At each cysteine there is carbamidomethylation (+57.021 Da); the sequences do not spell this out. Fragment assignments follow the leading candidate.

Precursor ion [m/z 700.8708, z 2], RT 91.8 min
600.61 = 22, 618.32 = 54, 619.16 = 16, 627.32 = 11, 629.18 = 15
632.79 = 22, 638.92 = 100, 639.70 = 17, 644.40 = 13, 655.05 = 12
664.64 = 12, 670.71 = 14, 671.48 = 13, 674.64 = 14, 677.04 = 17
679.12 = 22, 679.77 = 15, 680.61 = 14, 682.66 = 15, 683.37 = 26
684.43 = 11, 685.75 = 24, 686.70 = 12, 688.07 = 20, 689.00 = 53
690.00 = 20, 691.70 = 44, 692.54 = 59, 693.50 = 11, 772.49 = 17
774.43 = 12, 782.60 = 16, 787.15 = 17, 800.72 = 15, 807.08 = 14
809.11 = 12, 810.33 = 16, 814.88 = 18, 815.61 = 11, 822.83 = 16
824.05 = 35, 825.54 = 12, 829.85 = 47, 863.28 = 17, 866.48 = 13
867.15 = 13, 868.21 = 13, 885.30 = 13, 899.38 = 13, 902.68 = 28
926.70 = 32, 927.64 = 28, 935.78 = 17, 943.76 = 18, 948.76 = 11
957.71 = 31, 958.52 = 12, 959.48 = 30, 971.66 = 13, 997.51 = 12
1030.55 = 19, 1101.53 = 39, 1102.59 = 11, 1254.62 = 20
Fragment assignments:
b(6) or y(5)-H2O	627.32
y(11)^2	644.40
p-H2O^2	691.70
y(6)	774.43
y(8)	959.48
b(9)	997.51
y(9)	1030.55
y(10)	1101.53
y(10) 13C	1102.59
b(11)	1254.62
ID: LWAAGQELQAWK (very high)
PTMs: none | Elemental formula: C66H97N17O17 | Mass error: +1.6 ppm | Bonds covered: 7 of 11 | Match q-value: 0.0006 | From protein: Triokinase/FMN cyclase (TKFC, Q3LXA3) | Observed mass: 1399.727 Da | Specificity: one end was not made by the enzyme

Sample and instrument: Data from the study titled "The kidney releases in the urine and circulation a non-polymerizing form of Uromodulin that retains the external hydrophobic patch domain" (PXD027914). The sample comes from Homo sapiens. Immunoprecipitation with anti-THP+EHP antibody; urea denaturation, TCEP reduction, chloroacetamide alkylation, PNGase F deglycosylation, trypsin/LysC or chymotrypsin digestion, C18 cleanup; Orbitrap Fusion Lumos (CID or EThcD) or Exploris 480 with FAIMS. Conditions of this sample: method: Orbitrap Fusion Lumos, trypsin digest, CID. The peptides come from proteins digested with trypsin. Fragmentation = CID. The fragment scans are low resolution (about ±0.5 m/z).